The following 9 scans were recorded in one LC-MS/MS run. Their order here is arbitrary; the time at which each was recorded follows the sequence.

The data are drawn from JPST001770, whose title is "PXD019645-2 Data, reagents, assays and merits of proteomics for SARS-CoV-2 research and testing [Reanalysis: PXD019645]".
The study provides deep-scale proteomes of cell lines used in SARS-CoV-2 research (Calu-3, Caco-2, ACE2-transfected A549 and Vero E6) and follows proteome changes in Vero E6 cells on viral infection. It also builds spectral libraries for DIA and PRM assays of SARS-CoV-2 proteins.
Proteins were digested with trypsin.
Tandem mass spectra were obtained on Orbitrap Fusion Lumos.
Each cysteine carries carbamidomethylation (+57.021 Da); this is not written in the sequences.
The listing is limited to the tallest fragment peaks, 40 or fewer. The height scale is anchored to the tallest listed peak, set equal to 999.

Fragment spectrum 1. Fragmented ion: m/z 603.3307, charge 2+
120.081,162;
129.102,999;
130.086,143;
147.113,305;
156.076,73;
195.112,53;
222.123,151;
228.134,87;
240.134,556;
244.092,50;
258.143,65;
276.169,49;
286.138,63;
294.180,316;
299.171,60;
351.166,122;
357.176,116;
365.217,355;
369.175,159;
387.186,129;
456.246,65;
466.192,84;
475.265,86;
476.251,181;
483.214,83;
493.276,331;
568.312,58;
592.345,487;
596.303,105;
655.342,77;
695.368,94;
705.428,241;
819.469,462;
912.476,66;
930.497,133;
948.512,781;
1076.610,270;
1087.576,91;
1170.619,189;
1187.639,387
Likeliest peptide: EKENLVQAFK - 99%
Peak identities: {"y1": 147.113, "y2": 294.180, "y3": 365.217, "y4": 493.276, "y5": 592.345, "y6": 705.428, "y7": 819.469, "y8": 948.512, "y9": 1076.610, "b2": 258.143, "b3": 387.186, "b8": 912.476, "y1-H2O": 129.102, "y1-NH3": 130.086, "y2-H2O": 276.169, "y4-H2O": 475.265, "y4-NH3": 476.251, "y8-H2O": 930.497, "b2-H2O": 240.134, "b3-H2O": 369.175, "b4-H2O": 483.214, "b5-H2O": 596.303, "b6-H2O": 695.368, "NL internal": 228.134, "EN internal": 244.092, "VQA internal": 299.171, "ENL internal": 357.176, "ENLV internal": 456.246, "imm(F)": 120.081}
RT: 7.0 min

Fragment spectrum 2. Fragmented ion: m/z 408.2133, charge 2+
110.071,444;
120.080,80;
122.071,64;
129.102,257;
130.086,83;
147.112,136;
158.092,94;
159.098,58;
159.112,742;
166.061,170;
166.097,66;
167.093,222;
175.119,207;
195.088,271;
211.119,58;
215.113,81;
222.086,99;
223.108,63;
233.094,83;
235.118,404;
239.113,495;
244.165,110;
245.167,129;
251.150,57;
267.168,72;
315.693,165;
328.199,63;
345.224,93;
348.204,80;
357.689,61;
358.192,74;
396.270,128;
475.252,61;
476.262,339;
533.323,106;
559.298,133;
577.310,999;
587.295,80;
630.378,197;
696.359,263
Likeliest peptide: THTMLGR - 99%
Peak identities: {"y1": 175.119, "y3": 345.224, "y4": 476.262, "y5": 577.310, "y6(2+)": 357.689, "b2": 239.113, "y1-NH3": 158.092, "y2-NH3": 215.113, "y3-NH3": 328.199, "y5-H2O": 559.298, "y6-H2O": 696.359, "a2": 211.119, "TM internal": 233.094, "imm(H)": 110.071}
RT: 2.9 min

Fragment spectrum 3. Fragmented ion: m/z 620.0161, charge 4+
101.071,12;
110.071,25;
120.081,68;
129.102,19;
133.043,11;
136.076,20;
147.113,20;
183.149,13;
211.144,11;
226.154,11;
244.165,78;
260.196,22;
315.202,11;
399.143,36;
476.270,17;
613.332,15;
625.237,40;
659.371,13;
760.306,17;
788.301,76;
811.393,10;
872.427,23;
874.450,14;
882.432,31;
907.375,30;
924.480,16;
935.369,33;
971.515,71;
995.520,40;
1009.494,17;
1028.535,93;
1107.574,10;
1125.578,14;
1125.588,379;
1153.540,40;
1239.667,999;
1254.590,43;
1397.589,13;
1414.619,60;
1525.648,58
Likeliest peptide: TCHPEYFQCTSGHCVHSELK - 99%
Peak identities: {"y1": 147.113, "y2": 260.196, "y4": 476.270, "y5": 613.332, "y7": 872.427, "y8": 1009.494, "y10": 1153.540, "y11": 1254.590, "y12": 1414.619, "b3": 399.143, "b5": 625.237, "b6": 788.301, "b7": 935.369, "y1-H2O": 129.102, "y12-NH3": 1397.589, "y13-NH3": 1525.648, "a6": 760.306, "a7": 907.375, "imm(Q)": 101.071, "imm(H)": 110.071, "imm(F)": 120.081, "imm(C(cam))": 133.043, "imm(Y)": 136.076}
RT: 5.8 min

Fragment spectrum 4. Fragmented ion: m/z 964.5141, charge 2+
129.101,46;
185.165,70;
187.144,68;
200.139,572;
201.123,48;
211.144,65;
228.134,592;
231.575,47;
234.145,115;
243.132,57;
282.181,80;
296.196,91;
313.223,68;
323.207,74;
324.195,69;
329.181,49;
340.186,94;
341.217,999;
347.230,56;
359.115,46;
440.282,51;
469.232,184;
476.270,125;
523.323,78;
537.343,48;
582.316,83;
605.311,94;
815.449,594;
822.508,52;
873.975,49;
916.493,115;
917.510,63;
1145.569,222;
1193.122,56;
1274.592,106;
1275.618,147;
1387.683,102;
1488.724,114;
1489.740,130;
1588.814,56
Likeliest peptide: NLLVTIENDTPLEELSK - 99%
Peak identities: {"y2": 234.145, "y3": 347.230, "y4": 476.270, "y5": 605.311, "y7": 815.449, "y8": 916.493, "y10": 1145.569, "y11": 1274.592, "y12": 1387.683, "y13": 1488.724, "b2": 228.134, "b3": 341.217, "b4": 440.282, "y1-H2O": 129.101, "b3-H2O": 323.207, "b3-NH3": 324.195, "b5-H2O": 523.323, "a2": 200.139, "a3": 313.223, "VT internal": 201.123, "PL internal": 211.144, "IE internal": 243.132, "PLE internal": 340.186, "PLEE internal": 469.232, "PLEEL internal": 582.316, "y13+i": 1489.740}
RT: 16.1 min

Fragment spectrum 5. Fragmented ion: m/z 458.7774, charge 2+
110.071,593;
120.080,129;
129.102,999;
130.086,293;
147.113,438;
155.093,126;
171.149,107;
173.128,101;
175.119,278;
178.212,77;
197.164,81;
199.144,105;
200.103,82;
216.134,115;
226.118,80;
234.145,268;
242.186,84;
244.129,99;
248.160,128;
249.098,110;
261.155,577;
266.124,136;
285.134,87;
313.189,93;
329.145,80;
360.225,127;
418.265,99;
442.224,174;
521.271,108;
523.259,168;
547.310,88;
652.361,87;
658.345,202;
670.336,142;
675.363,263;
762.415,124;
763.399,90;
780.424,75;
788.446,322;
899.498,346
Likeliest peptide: KLQEALSK - 99%
Peak identities: {"y1": 147.113, "y2": 234.145, "y4": 418.265, "y5": 547.310, "y6": 675.363, "y7": 788.446, "b2": 242.186, "y1-H2O": 129.102, "y1-NH3": 130.086, "y2-H2O": 216.134, "y6-NH3": 658.345, "QEA internal": 329.145}
RT: 3.4 min

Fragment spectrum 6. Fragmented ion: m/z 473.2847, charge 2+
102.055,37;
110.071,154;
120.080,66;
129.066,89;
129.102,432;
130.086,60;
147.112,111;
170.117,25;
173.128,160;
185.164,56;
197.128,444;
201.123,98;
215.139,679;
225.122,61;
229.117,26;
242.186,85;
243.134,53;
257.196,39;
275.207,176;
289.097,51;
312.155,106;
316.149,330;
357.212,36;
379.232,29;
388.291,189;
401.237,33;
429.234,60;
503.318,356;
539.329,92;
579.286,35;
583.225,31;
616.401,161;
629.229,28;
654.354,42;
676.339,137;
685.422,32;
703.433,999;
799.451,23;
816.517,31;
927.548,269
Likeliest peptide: EISLDLKK - 99%
Peak identities: {"y1": 147.112, "y2": 275.207, "y3": 388.291, "y4": 503.318, "y5": 616.401, "y6": 703.433, "y7": 816.517, "b2": 243.134, "b7": 799.451, "y1-H2O": 129.102, "y1-NH3": 130.086, "y2-H2O": 257.196, "y6-H2O": 685.422, "b2-H2O": 225.122, "b3-H2O": 312.155, "a1": 102.055, "a2": 215.139, "IS-CO internal": 173.128, "IS internal": 201.123, "LD internal": 229.117, "LK internal": 242.186, "SLD internal": 316.149, "DLK internal": 357.212, "ISLD internal": 429.234}
RT: 7.1 min

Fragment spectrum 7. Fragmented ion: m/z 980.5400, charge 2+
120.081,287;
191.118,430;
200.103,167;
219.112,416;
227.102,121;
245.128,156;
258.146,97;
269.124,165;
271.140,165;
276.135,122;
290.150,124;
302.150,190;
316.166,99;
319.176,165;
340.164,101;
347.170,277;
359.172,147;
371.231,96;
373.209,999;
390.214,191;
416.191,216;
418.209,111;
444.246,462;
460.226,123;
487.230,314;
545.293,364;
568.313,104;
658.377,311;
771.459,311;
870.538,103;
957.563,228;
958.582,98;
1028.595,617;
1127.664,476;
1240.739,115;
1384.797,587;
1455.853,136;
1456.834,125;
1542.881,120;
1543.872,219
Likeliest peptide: AFAGASAGSLVASVLLTAPEK - 99%
Peak identities: {"y3": 373.209, "y4": 444.246, "y5": 545.293, "y6": 658.377, "y7": 771.459, "y8": 870.538, "y9": 957.563, "y10": 1028.595, "y11": 1127.664, "y12": 1240.739, "y14": 1384.797, "y15": 1455.853, "y16": 1542.881, "b2": 219.112, "b3": 290.150, "b4": 347.170, "b5": 418.209, "y2-H2O": 258.146, "b6-H2O": 487.230, "a2": 191.118, "a4": 319.176, "a5": 390.214, "AGA internal": 200.103, "PE internal": 227.102, "FAG internal": 276.135, "SLVA internal": 371.231, "imm(F)": 120.081, "y16+i": 1543.872}
RT: 16.2 min

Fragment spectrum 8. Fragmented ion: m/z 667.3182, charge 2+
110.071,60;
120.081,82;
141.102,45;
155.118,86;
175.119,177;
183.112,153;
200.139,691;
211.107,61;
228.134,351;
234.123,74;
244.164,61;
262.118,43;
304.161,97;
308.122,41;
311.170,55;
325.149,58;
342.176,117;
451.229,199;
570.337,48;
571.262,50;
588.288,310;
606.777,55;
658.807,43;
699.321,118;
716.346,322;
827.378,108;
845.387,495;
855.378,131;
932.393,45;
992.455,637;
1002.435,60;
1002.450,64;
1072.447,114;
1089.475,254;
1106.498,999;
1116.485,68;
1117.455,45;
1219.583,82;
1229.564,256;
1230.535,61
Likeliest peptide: NLNFEQHFER - 99%
Peak identities: {"y1": 175.119, "y2": 304.161, "y3": 451.229, "y4": 588.288, "y5": 716.346, "y6": 845.387, "y7": 992.455, "y8": 1106.498, "y9": 1219.583, "b2": 228.134, "b3": 342.176, "y4-NH3": 571.262, "y5-NH3": 699.321, "y6-H2O": 827.378, "y8-NH3": 1089.475, "b2-NH3": 211.107, "b3-NH3": 325.149, "a2": 200.139, "precursor-NH3(2+)": 658.807, "NF-CO internal": 234.123, "NF internal": 262.118, "imm(H)": 110.071, "imm(F)": 120.081}
RT: 7.7 min

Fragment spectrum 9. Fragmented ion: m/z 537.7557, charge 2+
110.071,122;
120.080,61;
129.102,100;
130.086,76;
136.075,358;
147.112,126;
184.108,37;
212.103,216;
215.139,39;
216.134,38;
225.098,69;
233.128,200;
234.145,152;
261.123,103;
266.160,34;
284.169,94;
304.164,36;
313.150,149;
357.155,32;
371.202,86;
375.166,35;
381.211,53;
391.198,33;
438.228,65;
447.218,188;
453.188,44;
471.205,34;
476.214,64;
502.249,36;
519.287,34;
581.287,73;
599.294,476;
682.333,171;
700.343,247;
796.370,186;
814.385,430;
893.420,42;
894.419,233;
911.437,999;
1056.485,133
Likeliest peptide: YPNTPMSHK - 99%
Peak identities: {"y1": 147.112, "y2": 284.169, "y3": 371.202, "y5": 599.294, "y6": 700.343, "y7": 814.385, "y8": 911.437, "b2": 261.123, "b3": 375.166, "b4": 476.214, "y1-H2O": 129.102, "y1-NH3": 130.086, "y2-H2O": 266.160, "y5-H2O": 581.287, "y6-H2O": 682.333, "y7-H2O": 796.370, "y8-H2O": 893.420, "y8-NH3": 894.419, "y8-H2O(2+)": 447.218, "b3-H2O": 357.155, "a2": 233.128, "PN-CO internal": 184.108, "PN internal": 212.103, "SH internal": 225.098, "PNT internal": 313.150, "PMSH internal": 453.188, "imm(H)": 110.071, "imm(Y)": 136.075}
RT: 3.7 min